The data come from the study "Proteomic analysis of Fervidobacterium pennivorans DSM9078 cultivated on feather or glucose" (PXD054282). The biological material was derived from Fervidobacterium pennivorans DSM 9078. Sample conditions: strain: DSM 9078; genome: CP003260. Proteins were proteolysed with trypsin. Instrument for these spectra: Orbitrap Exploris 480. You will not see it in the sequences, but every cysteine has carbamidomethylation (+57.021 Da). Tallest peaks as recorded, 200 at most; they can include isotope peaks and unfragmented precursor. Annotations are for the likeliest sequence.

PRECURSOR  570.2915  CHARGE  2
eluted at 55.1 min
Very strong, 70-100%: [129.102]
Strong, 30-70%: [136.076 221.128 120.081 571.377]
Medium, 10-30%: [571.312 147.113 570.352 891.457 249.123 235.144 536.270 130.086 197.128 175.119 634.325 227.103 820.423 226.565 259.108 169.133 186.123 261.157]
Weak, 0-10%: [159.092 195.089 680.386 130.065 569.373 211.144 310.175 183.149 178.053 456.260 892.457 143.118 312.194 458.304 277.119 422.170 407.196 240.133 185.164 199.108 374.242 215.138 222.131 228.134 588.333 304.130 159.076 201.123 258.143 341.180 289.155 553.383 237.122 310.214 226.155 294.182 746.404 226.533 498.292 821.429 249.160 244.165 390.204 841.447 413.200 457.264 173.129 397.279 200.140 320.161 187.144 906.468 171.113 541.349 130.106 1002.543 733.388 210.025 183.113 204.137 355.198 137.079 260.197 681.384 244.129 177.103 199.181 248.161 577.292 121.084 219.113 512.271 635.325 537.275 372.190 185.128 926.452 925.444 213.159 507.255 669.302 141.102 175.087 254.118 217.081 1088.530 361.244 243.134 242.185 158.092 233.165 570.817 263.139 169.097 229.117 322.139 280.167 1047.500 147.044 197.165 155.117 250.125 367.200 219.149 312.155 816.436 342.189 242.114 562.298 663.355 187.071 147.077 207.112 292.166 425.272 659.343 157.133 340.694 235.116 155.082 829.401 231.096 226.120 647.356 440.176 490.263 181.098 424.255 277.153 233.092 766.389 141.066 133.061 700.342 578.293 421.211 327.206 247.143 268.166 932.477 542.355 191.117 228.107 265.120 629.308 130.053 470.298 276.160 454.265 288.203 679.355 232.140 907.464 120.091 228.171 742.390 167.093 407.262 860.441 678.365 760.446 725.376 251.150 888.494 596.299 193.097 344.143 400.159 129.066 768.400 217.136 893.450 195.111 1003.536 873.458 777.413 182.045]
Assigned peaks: 120.081 = Imm-F; 121.084 = Imm-F+i; 129.102 = y1-H2O; 130.086 = y1-NH3; 147.113 = y1; 221.128 = a2; 222.131 = a2+i; 226.120 = int SVG-H2O; 228.134 = int GGI; 244.129 = int SVG; 249.123 = b2; 250.125 = b2+i; 258.143 = y2-H2O; 276.160 = y2; 289.155 = y5^2; 292.166 = a3; 320.161 = b3; 367.200 = y7^2; 407.196 = b4; 634.325 = y6; 635.325 = y6+i; 733.388 = b8; 820.423 = y8; 821.429 = y8+i; 873.458 = y9-H2O; 891.457 = y9; 892.457 = y9+i
Matches: {"TFASVGGIMEK": 0.99}
Bond coverage: 8 of 10; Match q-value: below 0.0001; Protein match: ATP-dependent 6-phosphofructokinase (pfkA, H9UET0); Specificity: one end was not made by the enzyme